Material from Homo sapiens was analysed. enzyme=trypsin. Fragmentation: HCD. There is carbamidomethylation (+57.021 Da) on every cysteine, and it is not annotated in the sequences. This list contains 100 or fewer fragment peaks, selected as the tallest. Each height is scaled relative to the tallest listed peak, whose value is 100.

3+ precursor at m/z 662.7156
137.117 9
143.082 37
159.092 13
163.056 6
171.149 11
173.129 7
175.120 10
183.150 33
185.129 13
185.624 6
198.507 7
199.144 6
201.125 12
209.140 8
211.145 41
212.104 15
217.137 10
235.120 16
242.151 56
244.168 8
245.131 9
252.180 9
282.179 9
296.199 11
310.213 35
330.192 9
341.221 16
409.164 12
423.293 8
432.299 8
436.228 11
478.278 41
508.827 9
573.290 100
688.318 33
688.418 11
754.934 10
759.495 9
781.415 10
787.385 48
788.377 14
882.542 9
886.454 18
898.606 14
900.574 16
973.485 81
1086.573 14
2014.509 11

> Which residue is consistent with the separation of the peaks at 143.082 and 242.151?
Difference 99.069, in line with valine (V) (residue mass 99.068).

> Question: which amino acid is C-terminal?
R = arginine.

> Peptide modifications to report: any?
Yes, the peptide bears carbamylation on the N-terminus.

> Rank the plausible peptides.
#1 (+43.01)-VVVHPLVLLSVVDHFNR (confidence 99%)

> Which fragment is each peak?
- 175.12: y1+
- 436.23: y3+
- 573.29: y4+
- 688.32: y5+
- 787.39: y6+
- 886.45: y7+
- 973.49: y8+
- 1086.57: y9+
- 754.93: y13++
- 143.08: b1+
- 242.15: b2+
- 341.22: b3+
- 478.28: b4+
- 688.42: b6+
- 900.57: b8+
- 171.15: int. VV-CO
- 173.13: int. LS-CO
- 183.15: int. PL-CO
- 199.14: int. VV
- 201.13: int. LS
- 211.15: int. PL
- 235.12: int. HP
- 310.21: int. PLV

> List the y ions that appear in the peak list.
y1, y3, y4, y5, y6, y7, y8, y9 and y13.

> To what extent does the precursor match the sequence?
That is an error of +2.0 ppm, since the calculated m/z is 662.7143.